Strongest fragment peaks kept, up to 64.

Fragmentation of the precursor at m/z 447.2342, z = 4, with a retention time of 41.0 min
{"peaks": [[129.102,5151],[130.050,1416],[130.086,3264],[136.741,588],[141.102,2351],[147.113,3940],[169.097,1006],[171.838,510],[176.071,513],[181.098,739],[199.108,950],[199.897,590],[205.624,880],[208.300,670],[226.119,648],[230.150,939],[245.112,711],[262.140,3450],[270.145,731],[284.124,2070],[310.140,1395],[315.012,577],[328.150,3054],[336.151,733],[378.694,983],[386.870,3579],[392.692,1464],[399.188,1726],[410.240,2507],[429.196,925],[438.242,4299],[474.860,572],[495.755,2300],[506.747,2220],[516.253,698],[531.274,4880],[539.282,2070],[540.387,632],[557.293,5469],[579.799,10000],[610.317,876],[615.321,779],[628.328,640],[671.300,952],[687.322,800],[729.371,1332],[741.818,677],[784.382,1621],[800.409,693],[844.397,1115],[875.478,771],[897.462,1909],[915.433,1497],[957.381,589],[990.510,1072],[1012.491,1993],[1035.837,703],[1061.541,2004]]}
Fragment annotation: 147.113 y1 +K; 262.140 y2 +D; 875.478 y7; 438.242 y7++; 990.510 y8 +D; 495.755 y8++; 1061.541 y9 +A; 531.274 y9++; 579.799 y10++ +P; 386.870 y10+++; 615.321 y11++ +A; 230.150 b2 +KT; 557.293 b5 +PTE; 628.328 b6 +A; 129.102 y1-H2O; 130.086 y1-NH3; 245.112 y2-NH3; 410.240 b4-H2O; 205.624 b4-H2O++; 539.282 b5-H2O; 270.145 b5-H2O++; 610.317 b6-H2O; 141.102 internal AP-CO; 169.097 internal AP; 181.098 internal TP-H2O; 199.108 internal TP; 284.124 internal PAD; 310.140 internal PTE-H2O; 328.150 internal PTE; 399.188 internal PTEA; 429.196 internal TPTE
Interpretation: KTPTEAPADC[Carbamidomethyl]RALIDK, 0.99
Modifications: carbamidomethylation on C10; Monoisotopic mass: 1784.9091 Da; Error: -0.8 ppm; Bond coverage: 8 of 15; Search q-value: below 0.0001; Neutral mass: 1784.908 Da; Residues the ladder does not order: K1-T2, P3-E5, C10-I14

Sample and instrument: Proteins were subjected to digestion with trypsin. Mass spectrometer Orbitrap Exploris 480, fragmentation HCD.